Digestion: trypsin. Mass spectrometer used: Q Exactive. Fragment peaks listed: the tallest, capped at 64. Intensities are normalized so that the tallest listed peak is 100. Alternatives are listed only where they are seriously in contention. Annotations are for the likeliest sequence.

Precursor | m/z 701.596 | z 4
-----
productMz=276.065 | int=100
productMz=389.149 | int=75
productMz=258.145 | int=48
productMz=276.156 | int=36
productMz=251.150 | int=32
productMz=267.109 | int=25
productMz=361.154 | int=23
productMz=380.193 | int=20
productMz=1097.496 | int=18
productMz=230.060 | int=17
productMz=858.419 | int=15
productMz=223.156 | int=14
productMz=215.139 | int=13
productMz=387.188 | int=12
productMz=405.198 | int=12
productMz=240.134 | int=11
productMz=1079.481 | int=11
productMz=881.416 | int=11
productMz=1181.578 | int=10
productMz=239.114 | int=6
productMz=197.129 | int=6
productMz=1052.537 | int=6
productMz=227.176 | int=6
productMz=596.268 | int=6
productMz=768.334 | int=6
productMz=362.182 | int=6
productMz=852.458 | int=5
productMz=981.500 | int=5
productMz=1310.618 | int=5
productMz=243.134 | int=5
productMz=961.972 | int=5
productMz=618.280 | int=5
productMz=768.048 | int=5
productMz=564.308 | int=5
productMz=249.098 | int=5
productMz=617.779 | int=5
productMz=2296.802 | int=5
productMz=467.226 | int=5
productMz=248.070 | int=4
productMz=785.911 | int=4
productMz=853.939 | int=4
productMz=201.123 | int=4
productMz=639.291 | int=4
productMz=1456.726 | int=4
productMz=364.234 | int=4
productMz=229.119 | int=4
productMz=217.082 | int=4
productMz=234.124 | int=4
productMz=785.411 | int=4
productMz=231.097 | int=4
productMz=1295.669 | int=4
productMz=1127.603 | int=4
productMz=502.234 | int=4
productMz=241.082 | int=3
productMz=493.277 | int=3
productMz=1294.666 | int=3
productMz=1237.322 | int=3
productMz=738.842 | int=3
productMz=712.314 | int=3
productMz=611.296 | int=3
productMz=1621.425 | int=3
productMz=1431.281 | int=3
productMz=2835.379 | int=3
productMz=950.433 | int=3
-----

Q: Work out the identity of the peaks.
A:
  276.156 y2 +EK
  405.198 y3 +E
  858.419 y7
  1127.603 y9 +LR
  564.308 y9^2
  1456.726 y12 +EAE
  785.411 y13^2 +L
  853.939 y14^2 +H
  961.972 y16^2 +SE
  768.048 y19^3 +HEI
  276.065 b2 +C(+57.02)D
  389.149 b3 +I
  502.234 b4 +L
  639.291 b5 +H
  768.334 b6 +E
  881.416 b7 +I
  1097.496 b9 +SE
  617.779 b10^2 +H
  738.842 b12^2 +LE
  258.145 y2-H2O
  387.188 y3-H2O
  950.433 b8-H2O
  1079.481 b9-H2O
  248.070 a2
  361.154 a3
  611.296 a5
  197.129 internal PV
  201.123 internal IS
  215.139 internal EI-CO
  217.082 internal SE
  223.156 internal LH-CO
  227.176 internal IL
  229.119 internal DI
  239.114 internal HE-CO
  243.134 internal EI
  249.098 internal HE-H2O
  251.150 internal LH
  267.109 internal HE
  362.182 internal LHE-H2O
  364.234 internal ILH
  380.193 internal LHE
  467.226 internal HEIS
  493.277 internal ILHE
  712.314 internal PVQEEE
  618.280 b10^2 13C
  785.911 y13^2 13C

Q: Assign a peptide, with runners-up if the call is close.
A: C(+57.02)DILHEISEHLEAELRPVQEEEK
Assignment confidence: near certain
Other contenders: none in contention

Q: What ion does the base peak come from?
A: The identity of the m/z 276.065 peak is b2: the first 2 residues (CD), charge 1+.